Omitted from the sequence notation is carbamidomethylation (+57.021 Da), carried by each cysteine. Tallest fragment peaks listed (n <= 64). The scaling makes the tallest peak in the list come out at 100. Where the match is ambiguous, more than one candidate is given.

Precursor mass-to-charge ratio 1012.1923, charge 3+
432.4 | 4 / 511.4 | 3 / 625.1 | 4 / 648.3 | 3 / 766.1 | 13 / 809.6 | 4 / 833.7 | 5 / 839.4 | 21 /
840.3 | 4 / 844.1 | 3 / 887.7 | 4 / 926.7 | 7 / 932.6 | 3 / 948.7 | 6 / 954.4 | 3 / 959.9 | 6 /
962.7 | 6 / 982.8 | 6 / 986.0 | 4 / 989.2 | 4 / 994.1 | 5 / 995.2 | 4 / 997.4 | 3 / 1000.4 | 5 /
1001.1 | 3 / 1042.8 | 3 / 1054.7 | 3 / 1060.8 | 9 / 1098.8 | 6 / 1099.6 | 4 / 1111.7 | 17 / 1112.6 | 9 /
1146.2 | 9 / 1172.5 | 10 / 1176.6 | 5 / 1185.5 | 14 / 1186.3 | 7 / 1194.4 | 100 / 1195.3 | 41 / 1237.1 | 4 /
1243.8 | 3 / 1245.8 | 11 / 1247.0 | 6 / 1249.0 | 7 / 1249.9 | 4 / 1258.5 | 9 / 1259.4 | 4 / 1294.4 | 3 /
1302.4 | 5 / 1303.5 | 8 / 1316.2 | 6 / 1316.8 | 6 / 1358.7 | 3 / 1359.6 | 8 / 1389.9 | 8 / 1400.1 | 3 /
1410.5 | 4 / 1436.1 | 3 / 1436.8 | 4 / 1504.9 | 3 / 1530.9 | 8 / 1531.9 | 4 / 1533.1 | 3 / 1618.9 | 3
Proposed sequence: ASVFDKPGLVGTASSSPNAHGSQFFILTAK (very high)
Chemical formula: C137H212N36O42; Calculated monoisotopic mass: 3033.5560 Da; Mass error: -0.3 ppm; Backbone bonds with an ion: 12 of 29; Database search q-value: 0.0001; Protein: Peptidyl-prolyl cis-trans isomerase (Tb11.01.1215, Q383Y4); Measured neutral mass: 3033.555 Da; Residues the ladder does not order: A1-D5, P7-L9, V10-A13, P17-H20, S22-Q23, T28-K30
Matched peaks: 432.4: y4; 648.3: b6; 766.1: y14²⁺; 809.6: y15²⁺; 839.4: y7 or y25³⁺; 962.7: b20²⁺; 1054.7: y9; 1060.8: y21²⁺; 1098.8: b23²⁺; 1111.7: y10; 1112.6: y10 13C; 1172.5: b24²⁺ or b12; 1185.5: y24-H2O²⁺ or y24-NH3²⁺; 1194.4: y24²⁺; 1243.8: b13; 1245.8: b25²⁺; 1258.5: y25²⁺; 1358.7: b27²⁺; 1504.9: b16; 1530.9: y14; 1531.9: y14 13C

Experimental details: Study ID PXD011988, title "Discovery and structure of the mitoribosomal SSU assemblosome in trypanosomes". Organism: Trypanosoma brucei brucei TREU927. Conditions of this sample: strain: TREU927; material: affinity-purified mitoribosomal small subunit assembly intermediate. Digestion: trypsin. Recorded on LTQ Orbitrap Elite. Fragment tolerance: 0.5 m/z.